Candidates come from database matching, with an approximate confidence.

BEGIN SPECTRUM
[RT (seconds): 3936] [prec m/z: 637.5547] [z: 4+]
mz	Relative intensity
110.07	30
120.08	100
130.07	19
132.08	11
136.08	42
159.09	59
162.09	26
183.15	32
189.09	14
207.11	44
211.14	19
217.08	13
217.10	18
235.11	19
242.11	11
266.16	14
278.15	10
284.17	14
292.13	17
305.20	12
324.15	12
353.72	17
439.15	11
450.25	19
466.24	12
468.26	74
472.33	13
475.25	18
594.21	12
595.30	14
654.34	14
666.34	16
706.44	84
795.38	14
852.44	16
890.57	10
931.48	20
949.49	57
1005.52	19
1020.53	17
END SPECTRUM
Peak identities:
- 284.17: y2
- 468.26: y4
- 654.34: y5
- 852.44: y7
- 949.49: y8
- 475.25: y8++
- 1020.53: y9
- 235.11: b2
- 594.21: b5
- 266.16: y2-H2O
- 450.25: y4-H2O
- 931.48: y8-H2O
- 466.24: y8-H2O++
- 217.10: b2-H2O
- 207.11: a2
- 183.15: PL-CO internal
- 189.09: SE-CO internal
- 211.14: PL internal
- 217.08: SE internal
- 324.15: HW internal
- 110.07: H immonium
- 120.08: F immonium
- 159.09: W immonium
Possible identities:
1. FSEDDPLEATVHWAPPTWPSHK: very likely, 90%
Modifications: none | Molecular formula: C118H163N29O35 | Monoisotopic mass: 2546.1866 Da | Precursor error: +1.2 ppm | Intensity explained: 65% | Bonds covered: 8 of 21 | From protein: Interleukin-27 receptor subunit alpha (IL27RA, Q6UWB1) | Position in protein: 139-160 | Order taken from the database: F1-S2, E3-D5, P6-W13, P16-T17, P19-S20, H21-K22

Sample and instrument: Source organism: Homo sapiens. Fragmentation technique: HCD.